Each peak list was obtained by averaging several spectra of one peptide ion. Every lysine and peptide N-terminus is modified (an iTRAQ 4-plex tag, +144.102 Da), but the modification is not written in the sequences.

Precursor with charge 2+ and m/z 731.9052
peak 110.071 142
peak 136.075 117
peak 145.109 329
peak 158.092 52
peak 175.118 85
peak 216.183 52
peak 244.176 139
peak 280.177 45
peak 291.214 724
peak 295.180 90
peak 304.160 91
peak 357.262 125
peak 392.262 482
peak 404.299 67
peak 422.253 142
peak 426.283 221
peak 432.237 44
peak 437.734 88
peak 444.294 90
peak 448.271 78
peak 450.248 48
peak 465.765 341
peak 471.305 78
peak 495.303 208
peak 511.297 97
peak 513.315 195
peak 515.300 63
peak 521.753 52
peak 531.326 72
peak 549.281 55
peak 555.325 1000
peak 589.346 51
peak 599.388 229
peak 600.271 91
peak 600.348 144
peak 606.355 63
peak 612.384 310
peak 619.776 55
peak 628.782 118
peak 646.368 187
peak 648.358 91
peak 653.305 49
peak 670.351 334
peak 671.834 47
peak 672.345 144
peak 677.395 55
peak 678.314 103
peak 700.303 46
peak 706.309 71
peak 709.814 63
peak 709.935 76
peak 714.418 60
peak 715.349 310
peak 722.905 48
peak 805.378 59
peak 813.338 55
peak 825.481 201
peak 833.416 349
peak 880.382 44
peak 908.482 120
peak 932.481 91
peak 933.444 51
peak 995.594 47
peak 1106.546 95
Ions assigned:
- y1 +K, 291.214
- y2 +T, 392.262
- y3 +Y, 555.325
- y4 +D, 670.351
- y5 +Y, 833.416
- y6 +V, 932.481
- y8 +SS, 1106.546
- b1 +V, 244.176
- b2 +I, 357.262
- b3 +S, 444.294
- b4 +S, 531.326
- b7 +VYD, 908.482
- b3-H2O, 426.283
- b4-H2O, 513.315
- b5-H2O, 612.384
- a1, 216.183
- precursor-H2O^2, 722.905
- Y immonium, 136.075
- tag ion, 145.109
Best candidate: VISSVYDYTK, 0.99
Elemental formula: C62[13C]6H107N13[15N]2O20
Theoretical neutral mass: 1461.7959 Da
Explained intensity: 53%
From protein: Protein PFC0760c (PFC0760c, O77384)
Stretches of unproven order: none

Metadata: The material is from Plasmodium falciparum. Fragmentation = HCD.